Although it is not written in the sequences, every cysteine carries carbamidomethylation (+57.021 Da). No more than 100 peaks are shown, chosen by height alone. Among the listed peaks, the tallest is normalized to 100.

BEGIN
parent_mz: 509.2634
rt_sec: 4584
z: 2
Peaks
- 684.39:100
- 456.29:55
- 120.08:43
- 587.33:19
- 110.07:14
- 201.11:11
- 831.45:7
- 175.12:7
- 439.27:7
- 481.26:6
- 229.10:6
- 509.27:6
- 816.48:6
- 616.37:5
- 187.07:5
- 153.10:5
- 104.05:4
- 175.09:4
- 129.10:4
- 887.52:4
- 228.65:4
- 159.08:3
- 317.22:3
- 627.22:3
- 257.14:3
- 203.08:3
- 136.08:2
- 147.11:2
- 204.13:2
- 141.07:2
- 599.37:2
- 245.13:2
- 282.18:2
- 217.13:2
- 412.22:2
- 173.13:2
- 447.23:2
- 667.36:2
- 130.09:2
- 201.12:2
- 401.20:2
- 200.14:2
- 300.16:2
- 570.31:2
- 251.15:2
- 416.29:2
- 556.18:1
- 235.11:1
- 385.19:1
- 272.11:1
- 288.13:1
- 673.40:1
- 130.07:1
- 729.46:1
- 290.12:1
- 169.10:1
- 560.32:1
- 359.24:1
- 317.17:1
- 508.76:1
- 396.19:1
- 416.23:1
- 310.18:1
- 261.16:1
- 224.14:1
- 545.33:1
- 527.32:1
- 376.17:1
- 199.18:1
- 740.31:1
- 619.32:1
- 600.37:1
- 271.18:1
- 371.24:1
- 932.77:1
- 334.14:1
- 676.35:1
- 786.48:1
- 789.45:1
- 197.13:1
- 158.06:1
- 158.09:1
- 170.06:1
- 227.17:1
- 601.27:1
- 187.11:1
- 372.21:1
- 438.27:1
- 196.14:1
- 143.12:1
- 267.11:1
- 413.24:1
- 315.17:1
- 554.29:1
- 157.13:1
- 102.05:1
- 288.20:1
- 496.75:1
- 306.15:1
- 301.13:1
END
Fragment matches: y1 = 175.12; y2 = 288.20; y3 = 359.24; y4 = 456.29; y4²⁺ = 228.65; y5 = 587.33; y6 = 684.39; y7 = 831.45; y7²⁺ = 416.23; b2 = 187.07; b3 = 334.14; y1-NH3 = 158.09; y2-NH3 = 271.18; y4-NH3 = 439.27; y5-NH3 = 570.31; y6-NH3 = 667.36; a2 = 159.08; a3 = 306.15; internal PA = 169.10; internal PM-CO = 201.11; internal FP-CO = 217.13; internal PM = 229.10; internal FP = 245.13; internal PAI = 282.18; internal FPM = 376.17; imm. M = 104.05; imm. F = 120.08
Peptide: ADFPMPAIR
Posterior probability: 99%
Could also be: n/a
Modified residues: none
Molecular formula: C46H72N12O12S
Calculated mass: 1016.5113 Da
Share of listed intensity explained: 67%
Bond coverage: 7 of 8
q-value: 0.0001
Protein match: Cytochrome c oxidase subunit 4 (g.22128, A0A1B6GES7)
Protein positions: 56-64
Observed mass: 1016.512 Da
Residues the ladder does not order: A1-D2
Likely also present: MASIAEVLGK, charge 2, m/z 509.78; its peaks: y1 = 147.11; b2 = 203.08; y2 = 204.13; b3 = 290.12; y3 = 317.22; y5 = 545.33; y6 = 616.37; y7 = 729.46; y8 = 816.48; y9 = 887.52

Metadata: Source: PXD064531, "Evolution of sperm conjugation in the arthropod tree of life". Experimental condition: organism: Cuerna striata; material: spermatostyles (pooled from several males); extract: SDS-PAGE gel slice, in-gel tryptic digest; fraction: gel slice 3. Cleavage enzyme: trypsin. The mass spectrometer used for acquisition was Orbitrap Fusion Lumos.